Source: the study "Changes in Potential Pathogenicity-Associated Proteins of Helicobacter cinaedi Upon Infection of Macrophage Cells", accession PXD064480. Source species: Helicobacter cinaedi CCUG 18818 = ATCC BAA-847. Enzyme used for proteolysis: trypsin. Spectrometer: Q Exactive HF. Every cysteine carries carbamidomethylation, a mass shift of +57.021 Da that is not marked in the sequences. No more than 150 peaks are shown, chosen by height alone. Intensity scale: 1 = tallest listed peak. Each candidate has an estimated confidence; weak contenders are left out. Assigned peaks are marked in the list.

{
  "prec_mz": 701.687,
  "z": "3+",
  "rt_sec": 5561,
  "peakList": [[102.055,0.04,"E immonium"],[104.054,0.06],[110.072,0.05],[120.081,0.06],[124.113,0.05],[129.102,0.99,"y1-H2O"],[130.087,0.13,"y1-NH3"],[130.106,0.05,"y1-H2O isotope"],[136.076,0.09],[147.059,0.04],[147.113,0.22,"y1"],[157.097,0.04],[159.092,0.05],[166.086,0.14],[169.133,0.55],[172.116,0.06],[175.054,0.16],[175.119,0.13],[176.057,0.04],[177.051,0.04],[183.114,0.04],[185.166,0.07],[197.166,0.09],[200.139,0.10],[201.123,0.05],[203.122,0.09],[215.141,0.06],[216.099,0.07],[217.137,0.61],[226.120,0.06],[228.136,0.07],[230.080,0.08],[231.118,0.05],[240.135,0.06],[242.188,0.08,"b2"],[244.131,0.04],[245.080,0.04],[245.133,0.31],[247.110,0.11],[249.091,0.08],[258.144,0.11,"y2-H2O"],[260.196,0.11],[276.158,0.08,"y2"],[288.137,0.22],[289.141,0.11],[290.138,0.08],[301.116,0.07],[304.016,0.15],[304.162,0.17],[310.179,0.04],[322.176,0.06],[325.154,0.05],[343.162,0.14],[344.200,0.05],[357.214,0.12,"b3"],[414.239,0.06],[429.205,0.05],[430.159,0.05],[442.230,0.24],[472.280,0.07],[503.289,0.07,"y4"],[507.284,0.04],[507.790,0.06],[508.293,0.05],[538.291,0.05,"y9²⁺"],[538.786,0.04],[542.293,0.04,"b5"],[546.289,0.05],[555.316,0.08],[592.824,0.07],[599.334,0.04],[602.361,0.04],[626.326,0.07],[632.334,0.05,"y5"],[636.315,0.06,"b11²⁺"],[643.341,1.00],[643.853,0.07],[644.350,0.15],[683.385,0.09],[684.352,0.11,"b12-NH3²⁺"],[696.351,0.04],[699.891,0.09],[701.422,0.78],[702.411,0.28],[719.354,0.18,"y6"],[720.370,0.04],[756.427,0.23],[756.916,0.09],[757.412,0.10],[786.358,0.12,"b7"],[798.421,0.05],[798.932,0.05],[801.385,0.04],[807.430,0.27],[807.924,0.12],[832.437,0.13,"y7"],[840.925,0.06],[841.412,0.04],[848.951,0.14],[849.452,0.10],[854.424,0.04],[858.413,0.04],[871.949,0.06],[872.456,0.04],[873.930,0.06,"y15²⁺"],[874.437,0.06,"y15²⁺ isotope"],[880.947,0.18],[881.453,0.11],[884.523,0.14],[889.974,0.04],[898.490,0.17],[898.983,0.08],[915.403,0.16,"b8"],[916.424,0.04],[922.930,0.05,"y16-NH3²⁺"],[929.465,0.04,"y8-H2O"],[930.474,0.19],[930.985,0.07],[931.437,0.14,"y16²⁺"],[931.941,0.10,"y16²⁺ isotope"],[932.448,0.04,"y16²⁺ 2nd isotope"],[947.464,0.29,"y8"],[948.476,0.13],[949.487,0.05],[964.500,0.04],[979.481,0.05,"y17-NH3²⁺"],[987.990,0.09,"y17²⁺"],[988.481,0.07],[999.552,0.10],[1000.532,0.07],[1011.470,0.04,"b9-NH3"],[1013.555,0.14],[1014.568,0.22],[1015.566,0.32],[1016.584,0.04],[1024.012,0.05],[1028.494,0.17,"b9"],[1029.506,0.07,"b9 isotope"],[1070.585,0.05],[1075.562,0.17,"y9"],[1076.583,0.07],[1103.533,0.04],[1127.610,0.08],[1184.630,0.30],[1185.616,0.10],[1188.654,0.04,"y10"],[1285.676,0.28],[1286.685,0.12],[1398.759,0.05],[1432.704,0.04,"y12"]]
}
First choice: KLN(+0.98)NAEDEIKDLSENLEK (95%)
PTMs: deamidation on N3
Elemental formula: C88H147N23O36
Intensity explained: 24%
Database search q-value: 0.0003
Source protein: Colicin V production protein (cvpA, A0AAI8MN90)
Precursor neutral mass: 2102.039 Da